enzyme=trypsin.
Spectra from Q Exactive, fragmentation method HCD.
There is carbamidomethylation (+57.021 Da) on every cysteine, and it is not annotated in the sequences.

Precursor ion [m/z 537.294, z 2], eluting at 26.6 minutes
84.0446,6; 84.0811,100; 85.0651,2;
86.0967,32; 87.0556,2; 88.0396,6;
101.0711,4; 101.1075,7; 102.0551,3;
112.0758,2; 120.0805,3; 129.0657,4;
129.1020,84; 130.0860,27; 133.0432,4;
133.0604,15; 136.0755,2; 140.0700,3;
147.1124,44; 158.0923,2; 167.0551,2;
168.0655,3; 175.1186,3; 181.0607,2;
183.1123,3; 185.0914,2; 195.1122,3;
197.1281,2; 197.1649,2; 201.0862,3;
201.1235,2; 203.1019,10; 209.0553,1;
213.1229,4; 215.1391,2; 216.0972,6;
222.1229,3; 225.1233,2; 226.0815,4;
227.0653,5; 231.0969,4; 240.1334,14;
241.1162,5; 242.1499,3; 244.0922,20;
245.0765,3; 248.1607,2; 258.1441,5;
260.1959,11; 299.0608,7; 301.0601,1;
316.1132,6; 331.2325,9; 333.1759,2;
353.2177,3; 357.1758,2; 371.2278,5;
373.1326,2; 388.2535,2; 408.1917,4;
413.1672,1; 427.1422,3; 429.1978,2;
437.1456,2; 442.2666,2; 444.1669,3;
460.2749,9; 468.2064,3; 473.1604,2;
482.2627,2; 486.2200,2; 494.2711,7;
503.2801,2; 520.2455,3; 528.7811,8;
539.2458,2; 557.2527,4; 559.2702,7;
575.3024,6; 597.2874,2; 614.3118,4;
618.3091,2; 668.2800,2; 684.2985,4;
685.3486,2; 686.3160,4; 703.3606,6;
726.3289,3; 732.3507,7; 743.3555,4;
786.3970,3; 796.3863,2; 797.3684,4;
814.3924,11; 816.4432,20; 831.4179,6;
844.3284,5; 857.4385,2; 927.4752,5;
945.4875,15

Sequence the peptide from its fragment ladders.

A precursor at m/z 537.294 with charge 2+ means a neutral mass of 1072.573 Da.

y fragments, read from the C-terminus, starting with one water and one proton (19.018):
y1 147.1124: +128.0946 = K
y2 260.1959: +113.0835 = L/I
y3 331.2325: +71.0366 = A
y4 460.2749: +129.0424 = E
y5 575.3024: +115.0275 = D
y6 703.3606: +128.0582 = Q
y7 816.4432: +113.0826 = L/I
y8 945.4875: +129.0443 = E
Subtract the last y ion from the whole peptide (MH+): 128.09 = K

b fragments, read from the N-terminus, starting with one proton (1.007):
b2 258.1441: +257.1368 = possibly E + K, or R + T (order not shown)
b3 371.2278: +113.0837 = L/I
b5 614.3118: +243.0840 = possibly D + Q, or E + N, or G + W (order not shown)
b6 743.3555: +129.0437 = E
b7 814.3924: +71.0369 = A
b8 927.4752: +113.0828 = L/I
Last b ion to whole peptide (MH+, less water): 128.09 = K

The matching peptide is KELQDEAIK; 1072.576 Da is its calculated mass. Note that the steps do not separate L from I.

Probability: 0.99
Interpreted peaks: 84.08 (K-17 immonium) | 129.10 (y1-18) | 147.11 (y1) | 86.10 (L/I immonium) | 130.09 (y1-17) | 816.44 (y7) | 945.49 (y8) | 240.13 (b2-18) | 814.39 (b7) | 260.20 (y2) | 460.27 (y4) | 331.23 (y3) | 528.78 (parent-17(2+)) | 101.11 (a1) | 703.36 (y6) | 88.04 (D immonium) | 575.30 (y5) | 84.04 (E-18 immonium) | 316.11 (internal DEA) | 927.48 (b8) | 371.23 (b3) | 241.12 (b2-17) | 258.14 (b2) | 797.37 (b7-17) | 101.07 (Q immonium) | 614.31 (b5) | 743.36 (b6) | 102.06 (E immonium) | 786.40 (a7) | 726.33 (b6-17) | 353.22 (b3-18) | 482.26 (b4-17) | 429.20 (internal DEAI) | 442.27 (y4-18) | 685.35 (y6-18) | 796.39 (b7-18) | 373.13 (internal QDE) | 357.18 (internal LQD) | 597.29 (b5-17) | 486.22 (internal ELQD)